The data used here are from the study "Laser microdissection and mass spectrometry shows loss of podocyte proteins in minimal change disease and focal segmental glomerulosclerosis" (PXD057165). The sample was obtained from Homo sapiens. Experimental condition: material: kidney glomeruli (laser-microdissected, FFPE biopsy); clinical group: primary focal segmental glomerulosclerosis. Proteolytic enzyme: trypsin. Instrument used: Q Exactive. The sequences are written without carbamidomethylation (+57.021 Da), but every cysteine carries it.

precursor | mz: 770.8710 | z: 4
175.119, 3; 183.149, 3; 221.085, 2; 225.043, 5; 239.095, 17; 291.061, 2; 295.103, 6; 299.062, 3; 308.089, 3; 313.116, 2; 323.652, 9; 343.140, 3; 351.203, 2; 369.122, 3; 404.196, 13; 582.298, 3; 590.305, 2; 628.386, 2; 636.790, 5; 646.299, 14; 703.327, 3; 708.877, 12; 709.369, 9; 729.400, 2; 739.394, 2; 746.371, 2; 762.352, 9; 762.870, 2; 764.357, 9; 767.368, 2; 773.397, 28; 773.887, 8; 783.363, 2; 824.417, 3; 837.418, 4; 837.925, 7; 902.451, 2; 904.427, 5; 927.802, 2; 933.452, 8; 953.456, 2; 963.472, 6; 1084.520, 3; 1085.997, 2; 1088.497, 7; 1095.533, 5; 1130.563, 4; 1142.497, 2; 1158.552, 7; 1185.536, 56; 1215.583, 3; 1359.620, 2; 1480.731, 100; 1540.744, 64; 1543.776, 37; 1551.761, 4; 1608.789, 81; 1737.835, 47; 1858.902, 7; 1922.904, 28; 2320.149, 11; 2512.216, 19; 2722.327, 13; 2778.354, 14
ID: no peptide assigned
Neutral mass: 3079.455 Da